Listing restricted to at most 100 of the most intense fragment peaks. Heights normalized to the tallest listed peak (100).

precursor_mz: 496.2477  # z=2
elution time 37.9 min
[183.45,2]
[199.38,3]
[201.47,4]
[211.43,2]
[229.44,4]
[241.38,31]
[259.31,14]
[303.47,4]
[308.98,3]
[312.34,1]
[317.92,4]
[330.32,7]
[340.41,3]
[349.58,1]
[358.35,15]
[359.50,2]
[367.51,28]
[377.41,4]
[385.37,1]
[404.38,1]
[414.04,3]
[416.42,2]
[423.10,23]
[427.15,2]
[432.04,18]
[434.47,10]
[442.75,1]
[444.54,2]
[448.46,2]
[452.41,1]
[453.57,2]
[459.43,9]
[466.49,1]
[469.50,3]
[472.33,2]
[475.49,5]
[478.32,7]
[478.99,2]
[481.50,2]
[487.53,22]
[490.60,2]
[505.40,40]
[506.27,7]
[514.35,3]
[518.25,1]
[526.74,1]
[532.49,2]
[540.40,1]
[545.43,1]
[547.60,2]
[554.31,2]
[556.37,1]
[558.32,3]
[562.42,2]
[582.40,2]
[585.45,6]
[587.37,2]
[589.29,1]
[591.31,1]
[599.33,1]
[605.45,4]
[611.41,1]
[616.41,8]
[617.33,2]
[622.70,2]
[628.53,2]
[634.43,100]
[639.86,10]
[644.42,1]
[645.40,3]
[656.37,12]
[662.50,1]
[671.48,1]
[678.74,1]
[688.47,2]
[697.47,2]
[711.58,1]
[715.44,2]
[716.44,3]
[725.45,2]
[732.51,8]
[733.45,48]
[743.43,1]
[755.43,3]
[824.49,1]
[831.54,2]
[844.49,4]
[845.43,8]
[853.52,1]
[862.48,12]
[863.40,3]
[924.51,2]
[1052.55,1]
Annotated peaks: 303.47 (y2 +RK), 434.47 (y3 +M), 505.40 (y4 +A), 634.43 (y5 +E), 317.92 (y5(2+)), 733.45 (y6 +V), 367.51 (y6(2+)), 862.48 (y7 +E), 432.04 (y7(2+)), 259.31 (b2 +(+42.01)-SE), 358.35 (b3 +V), 558.32 (b5 +EA), 616.41 (y5-H2O), 716.44 (y6-NH3), 844.49 (y7-H2O), 241.38 (b2-H2O), 340.41 (b3-H2O), 330.32 (a3), 423.10 (y7-H2O(2+) or b7(2+)), 487.53 (parent-H2O(2+)), 359.50 (b3 13C), 506.27 (y4 13C), 863.40 (y7 13C)
Leading candidate: (+42.01)-SEVEAMRK
How sure: 99%
Modified residues: acetylation on the N-terminus | Chemical formula: C40H70N12O15S | Mass error: +0.4 ppm | Bond coverage: 6 of 7 | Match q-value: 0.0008 | Taxon: Pogona vitticeps | Residues the ladder does not order: R7-K8

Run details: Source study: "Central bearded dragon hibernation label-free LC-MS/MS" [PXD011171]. Taxonomy: Pogona vitticeps. Enzyme used for proteolysis: trypsin. Acquisition was done on Orbitrap Fusion Lumos. Fragment m/z values are accurate only to about 0.5.